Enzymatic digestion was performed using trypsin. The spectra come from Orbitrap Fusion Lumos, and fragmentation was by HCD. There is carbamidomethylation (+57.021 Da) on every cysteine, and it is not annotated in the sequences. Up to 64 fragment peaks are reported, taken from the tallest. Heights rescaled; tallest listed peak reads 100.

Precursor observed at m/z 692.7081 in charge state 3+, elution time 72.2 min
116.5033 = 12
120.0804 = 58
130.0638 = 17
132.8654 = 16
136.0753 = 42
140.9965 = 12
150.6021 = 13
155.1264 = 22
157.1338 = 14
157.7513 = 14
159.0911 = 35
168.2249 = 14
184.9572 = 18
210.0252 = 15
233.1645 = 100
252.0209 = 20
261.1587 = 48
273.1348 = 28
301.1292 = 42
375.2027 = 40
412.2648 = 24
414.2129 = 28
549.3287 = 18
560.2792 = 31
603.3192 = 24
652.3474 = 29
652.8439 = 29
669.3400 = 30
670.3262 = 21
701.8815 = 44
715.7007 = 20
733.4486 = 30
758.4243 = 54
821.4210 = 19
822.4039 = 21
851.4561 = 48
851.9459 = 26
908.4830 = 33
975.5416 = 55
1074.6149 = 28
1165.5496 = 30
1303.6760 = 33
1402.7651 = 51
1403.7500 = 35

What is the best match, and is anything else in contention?
LFNWIVDNVNQALHSAVK[+8.0142] (confidence 99%)

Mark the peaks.
imm. F: 120.0804
y1: 155.1264
imm. W: 159.0911
a2: 233.1645
b2: 261.1587
internal-NW-CO: 273.1348
internal-NW: 301.1292
b3: 375.2027
y4: 412.2648
internal-NWI: 414.2129
y5: 549.3287
y12(2+): 652.3474
y12(2+) isotope: 652.8439
y13(2+): 701.8815
y7: 733.4486
y14(2+): 758.4243
y15(2+): 851.4561
y16(2+): 908.4830
y9: 975.5416
y10: 1074.6149
y12: 1303.6760
y13: 1402.7651

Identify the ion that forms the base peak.
m/z 233.1645 is identified as a2, representing the first 2 residues (LF), charge 1+, minus CO.